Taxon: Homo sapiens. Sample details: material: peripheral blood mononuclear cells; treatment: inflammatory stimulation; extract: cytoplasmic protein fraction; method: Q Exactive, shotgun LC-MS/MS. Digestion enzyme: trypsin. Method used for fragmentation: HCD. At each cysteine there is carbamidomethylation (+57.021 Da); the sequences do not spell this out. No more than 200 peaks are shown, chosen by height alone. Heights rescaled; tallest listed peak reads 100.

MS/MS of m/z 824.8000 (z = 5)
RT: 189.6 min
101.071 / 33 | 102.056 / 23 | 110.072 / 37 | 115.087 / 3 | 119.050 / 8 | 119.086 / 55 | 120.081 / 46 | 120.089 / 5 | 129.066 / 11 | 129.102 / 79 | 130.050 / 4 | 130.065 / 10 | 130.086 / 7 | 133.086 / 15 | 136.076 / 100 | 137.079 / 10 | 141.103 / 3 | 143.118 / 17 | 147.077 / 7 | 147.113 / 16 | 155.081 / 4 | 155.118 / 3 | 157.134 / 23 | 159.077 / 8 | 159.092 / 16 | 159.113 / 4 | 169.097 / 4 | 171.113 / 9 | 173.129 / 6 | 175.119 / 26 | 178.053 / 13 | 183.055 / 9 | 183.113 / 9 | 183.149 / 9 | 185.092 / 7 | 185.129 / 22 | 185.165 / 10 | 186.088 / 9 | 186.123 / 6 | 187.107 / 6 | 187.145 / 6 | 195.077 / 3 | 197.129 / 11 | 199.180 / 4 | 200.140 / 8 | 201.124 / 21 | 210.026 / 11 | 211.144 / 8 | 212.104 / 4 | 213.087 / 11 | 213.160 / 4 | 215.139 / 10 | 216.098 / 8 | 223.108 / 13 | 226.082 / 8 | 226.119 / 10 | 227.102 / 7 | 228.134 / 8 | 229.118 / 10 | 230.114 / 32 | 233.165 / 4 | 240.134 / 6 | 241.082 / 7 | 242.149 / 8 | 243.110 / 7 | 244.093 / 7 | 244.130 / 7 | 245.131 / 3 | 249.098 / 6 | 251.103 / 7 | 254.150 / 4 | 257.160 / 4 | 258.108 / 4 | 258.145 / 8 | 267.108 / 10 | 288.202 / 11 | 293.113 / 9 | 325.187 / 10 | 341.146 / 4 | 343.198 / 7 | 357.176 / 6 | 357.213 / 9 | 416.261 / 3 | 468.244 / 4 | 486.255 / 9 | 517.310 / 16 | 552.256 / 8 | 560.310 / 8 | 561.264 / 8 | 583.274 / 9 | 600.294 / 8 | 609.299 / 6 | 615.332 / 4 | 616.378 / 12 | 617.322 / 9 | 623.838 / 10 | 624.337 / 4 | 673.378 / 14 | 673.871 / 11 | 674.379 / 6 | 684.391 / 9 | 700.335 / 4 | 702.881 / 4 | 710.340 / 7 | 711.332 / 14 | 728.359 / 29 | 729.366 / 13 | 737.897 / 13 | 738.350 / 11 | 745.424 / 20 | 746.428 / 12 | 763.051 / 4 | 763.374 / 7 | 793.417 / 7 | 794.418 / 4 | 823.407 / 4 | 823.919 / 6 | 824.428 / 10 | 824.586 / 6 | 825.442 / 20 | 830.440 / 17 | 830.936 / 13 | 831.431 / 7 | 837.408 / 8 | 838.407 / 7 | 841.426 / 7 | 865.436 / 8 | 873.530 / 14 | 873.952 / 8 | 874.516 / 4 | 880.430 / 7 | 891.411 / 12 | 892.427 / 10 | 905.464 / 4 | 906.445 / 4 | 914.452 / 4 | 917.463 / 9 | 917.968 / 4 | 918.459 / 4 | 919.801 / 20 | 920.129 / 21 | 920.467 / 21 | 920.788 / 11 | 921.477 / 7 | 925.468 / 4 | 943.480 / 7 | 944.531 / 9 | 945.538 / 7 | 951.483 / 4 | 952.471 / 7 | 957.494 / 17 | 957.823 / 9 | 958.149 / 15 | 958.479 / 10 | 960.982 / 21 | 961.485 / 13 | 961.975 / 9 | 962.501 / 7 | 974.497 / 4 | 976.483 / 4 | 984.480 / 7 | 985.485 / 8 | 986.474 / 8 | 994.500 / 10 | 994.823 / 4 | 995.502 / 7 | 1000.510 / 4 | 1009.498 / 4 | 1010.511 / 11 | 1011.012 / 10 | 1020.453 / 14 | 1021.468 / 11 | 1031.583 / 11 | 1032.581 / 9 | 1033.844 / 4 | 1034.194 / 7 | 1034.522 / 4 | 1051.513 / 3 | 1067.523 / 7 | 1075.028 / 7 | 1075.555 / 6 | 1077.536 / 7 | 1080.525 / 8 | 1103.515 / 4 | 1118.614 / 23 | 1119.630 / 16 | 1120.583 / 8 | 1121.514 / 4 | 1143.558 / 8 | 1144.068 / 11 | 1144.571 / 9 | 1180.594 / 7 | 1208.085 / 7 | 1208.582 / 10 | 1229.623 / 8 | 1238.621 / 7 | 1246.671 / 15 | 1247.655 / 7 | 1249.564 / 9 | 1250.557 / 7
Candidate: KDIENQYETQITQ(+0.98)IEHEVSSSGQEVQSSAKEVTQLR, probability 55% / KDIENQYETQITQIEHEVSSSGQEVQSSAKEVTQLR at M+1, probability 30% / KDIENQYETQ(+0.98)ITQIEHEVSSSGQEVQSSAKEVTQLR, probability 5%
Organism: Homo sapiens | Observed mass: 4118.964 Da
What each peak is (first sequence): 175.12: y1, 288.20: y2, 416.26: y3, 517.31: y4, 616.38: y5, 745.42: y6, 873.53: y7, 1031.58: y9, 1118.61: y10, 1246.67: y11, 623.84: y11^2+, 673.38: y12^2+, 737.90: y13^2+, 830.44: y15^2+, 873.95: y16^2+, 917.46: y17^2+, 960.98: y18^2+, 1010.51: y19^2+, 1075.03: y20^2+, 1143.56: y21^2+, 1208.09: y22^2+, 1000.51: y27^3+, 1034.19: y28^3+, 244.13: b2, 357.21: b3, 486.26: b4, 600.29: b5, 728.36: b6, 891.41: b7, 1020.45: b8, 1121.51: b9, 561.26: b9^2+, 1249.56: b10, 986.47: b16^2+, 1229.62: y11-17, 615.33: y11-17^2+, 793.42: y14-17^2+, 865.44: y16-17^2+, 952.47: y18-17^2+, 226.12: b2-18, 227.10: b2-17, 468.24: b4-18, 583.27: b5-17, 710.34: b6-18, 711.33: b6-17, 1103.52: b9-18, 552.26: b9-18^2+, 325.19: int(TQI-18), 343.20: int(TQI), 357.18: int(IEN), 101.07: Q immonium, 102.06: E immonium, 110.07: H immonium, 136.08: Y immonium, 137.08: Y immonium isotope, 624.34: y11^2+ isotope, 729.37: b6 isotope, 746.43: y6 isotope, 830.94: y15^2+ isotope, 831.43: y15^2+ 2nd isotope, 917.97: y17^2+ isotope, 961.49: y18^2+ isotope, 1011.01: y19^2+ isotope, 1032.58: y9 isotope, 1034.52: y28^3+ isotope, 1144.07: y21^2+ isotope, 1144.57: y21^2+ 2nd isotope, 1208.58: y22^2+ isotope, 1250.56: b10 isotope